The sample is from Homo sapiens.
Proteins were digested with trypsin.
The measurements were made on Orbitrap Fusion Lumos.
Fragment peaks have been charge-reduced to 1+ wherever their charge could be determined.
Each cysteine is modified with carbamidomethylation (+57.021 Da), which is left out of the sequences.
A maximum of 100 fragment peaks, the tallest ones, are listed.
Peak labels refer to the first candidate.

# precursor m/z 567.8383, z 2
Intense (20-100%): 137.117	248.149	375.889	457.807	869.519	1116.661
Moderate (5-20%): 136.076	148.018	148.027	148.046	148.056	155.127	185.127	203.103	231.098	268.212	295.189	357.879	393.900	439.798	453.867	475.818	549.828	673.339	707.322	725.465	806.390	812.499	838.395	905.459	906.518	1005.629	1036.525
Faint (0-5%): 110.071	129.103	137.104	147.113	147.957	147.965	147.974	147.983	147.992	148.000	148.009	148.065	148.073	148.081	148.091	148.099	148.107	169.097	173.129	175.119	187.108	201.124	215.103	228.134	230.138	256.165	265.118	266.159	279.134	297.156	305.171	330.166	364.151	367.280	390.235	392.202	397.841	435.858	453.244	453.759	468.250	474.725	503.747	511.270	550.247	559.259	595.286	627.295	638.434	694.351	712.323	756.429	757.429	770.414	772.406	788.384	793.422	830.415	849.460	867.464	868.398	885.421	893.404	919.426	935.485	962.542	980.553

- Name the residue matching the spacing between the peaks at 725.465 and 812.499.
  The peaks are 87.034 apart, matching serine (S) with residue mass 87.032.

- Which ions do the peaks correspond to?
  m/z 137.117: y1-H2O
m/z 155.127: y1
m/z 248.149: b2-H2O
m/z 266.159: b2
m/z 268.212: y2
m/z 295.189: a3
m/z 305.171: b3-H2O
m/z 367.280: y3
m/z 392.202: b4-H2O
m/z 638.434: y6
m/z 725.465: y7
m/z 812.499: y8
m/z 849.460: b9-H2O
m/z 867.464: b9
m/z 869.519: y9
m/z 962.542: b10-H2O
m/z 980.553: b10
m/z 1005.629: y10

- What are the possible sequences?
  EK[Label:13C(6)15N(2)]GSSASLVLK[Label:13C(6)15N(2)]
Certainty: 0.99

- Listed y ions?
  y1, y2, y3, y6, y7, y8, y9 and y10.

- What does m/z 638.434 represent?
  It is y6 at m/z 638.434: the last 6 residues (ASLVLK), charge 1+.